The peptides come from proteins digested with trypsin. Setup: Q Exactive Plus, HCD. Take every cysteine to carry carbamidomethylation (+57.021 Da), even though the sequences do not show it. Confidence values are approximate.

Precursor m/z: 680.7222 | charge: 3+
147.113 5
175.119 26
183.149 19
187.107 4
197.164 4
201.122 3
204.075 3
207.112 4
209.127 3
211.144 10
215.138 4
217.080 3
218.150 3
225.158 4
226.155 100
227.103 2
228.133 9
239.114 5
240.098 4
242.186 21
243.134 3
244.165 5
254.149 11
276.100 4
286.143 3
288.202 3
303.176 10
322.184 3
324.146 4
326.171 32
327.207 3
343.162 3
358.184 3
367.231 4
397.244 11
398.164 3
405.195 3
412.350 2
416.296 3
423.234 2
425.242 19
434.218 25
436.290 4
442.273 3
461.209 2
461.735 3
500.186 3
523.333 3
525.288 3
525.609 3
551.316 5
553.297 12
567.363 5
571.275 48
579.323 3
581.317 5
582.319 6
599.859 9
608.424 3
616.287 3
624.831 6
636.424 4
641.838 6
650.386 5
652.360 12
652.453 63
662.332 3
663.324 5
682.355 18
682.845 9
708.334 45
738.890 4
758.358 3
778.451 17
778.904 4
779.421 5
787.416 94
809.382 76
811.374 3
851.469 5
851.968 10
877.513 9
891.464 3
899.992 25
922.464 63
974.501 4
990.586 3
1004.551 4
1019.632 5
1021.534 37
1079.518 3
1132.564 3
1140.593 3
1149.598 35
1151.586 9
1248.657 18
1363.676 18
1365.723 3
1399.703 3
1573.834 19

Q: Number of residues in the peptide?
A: 17 residues long.

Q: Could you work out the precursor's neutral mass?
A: 2039.145 Da, from (m/z − 1.00728) × 3.

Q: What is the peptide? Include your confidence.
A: {"LKPKPIDVQVITHHMQR": 0.99}

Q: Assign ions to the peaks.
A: 175.119 is y1 +R | 303.176 is y2 +Q | 434.218 is y3 +M | 571.275 is y4 +H | 286.143 is y4(2+) | 708.334 is y5 +H | 809.382 is y6 +T | 405.195 is y6(2+) | 922.464 is y7 +I | 461.735 is y7(2+) | 1021.534 is y8 +V | 1149.598 is y9 +Q | 1248.657 is y10 +V | 624.831 is y10(2+) | 1363.676 is y11 +D | 682.355 is y11(2+) | 738.890 is y12(2+) +I | 1573.834 is y13 +P | 787.416 is y13(2+) | 851.469 is y14(2+) +K | 899.992 is y15(2+) +P | 242.186 is b2 +LK | 1019.632 is b9 | 1132.564 is y9-NH3 | 778.904 is y13-NH3(2+) | 891.464 is y15-NH3(2+) | 225.158 is b2-NH3 | 183.149 is PI-CO internal | 211.144 is PI internal | 215.138 is IT internal | 226.155 is KP internal | 228.133 is VQ internal | 239.114 is TH internal | 326.171 is PID internal | 343.162 is DVQ internal | 425.242 is PIDV internal | 436.290 is PKPI internal | 551.316 is PKPID internal | 553.297 is PIDVQ internal | 650.386 is PKPIDV internal